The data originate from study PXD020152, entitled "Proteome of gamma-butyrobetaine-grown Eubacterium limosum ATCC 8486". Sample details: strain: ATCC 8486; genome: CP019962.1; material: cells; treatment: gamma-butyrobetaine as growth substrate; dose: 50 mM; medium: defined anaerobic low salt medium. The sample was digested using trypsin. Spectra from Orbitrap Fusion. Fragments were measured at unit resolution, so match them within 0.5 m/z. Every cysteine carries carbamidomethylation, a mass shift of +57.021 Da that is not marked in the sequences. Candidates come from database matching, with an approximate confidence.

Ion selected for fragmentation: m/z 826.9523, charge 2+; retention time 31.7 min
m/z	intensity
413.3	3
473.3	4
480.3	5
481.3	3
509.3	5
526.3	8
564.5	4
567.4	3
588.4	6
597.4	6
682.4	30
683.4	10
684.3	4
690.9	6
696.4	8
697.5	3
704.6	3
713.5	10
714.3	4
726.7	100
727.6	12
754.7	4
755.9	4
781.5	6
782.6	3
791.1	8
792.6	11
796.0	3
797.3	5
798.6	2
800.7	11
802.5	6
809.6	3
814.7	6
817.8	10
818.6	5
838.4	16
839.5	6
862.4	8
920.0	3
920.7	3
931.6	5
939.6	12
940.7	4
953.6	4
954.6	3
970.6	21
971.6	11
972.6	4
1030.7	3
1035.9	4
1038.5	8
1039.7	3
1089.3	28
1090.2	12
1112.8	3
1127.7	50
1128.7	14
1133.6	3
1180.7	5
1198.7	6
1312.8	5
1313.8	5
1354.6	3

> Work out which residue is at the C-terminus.
Arginine, i.e. R.

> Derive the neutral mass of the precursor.
Result 1651.890 Da; calc: (m/z − 1.00728) × 2.

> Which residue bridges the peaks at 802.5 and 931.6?
Difference 129.1, in line with glutamate (E) (residue mass 129.0).

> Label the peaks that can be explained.
1127.7 is y10; 1128.7 is y10 isotope; 713.5 is y13(2+); 817.8 is precursor-H2O(2+); 526.3 is b5; 1198.7 is y11; 802.5 is y7; 588.4 is y5; 1312.8 is y12; 1313.8 is y12 isotope; 509.3 is b5-NH3; 931.6 is y8; 473.3 is y4; 1030.7 is y9

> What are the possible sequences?
LNINAPVETLDLNAR (prob. 99%)

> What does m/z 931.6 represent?
Peak m/z 931.6 -> y8: the last 8 residues (ETLDLNAR), charge 1+.

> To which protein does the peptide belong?
Adhesin domain-containing protein (PTZ04_13285, A0ABT5UQL0), residues 186 to 200; it is shared, with other genes numbering 1.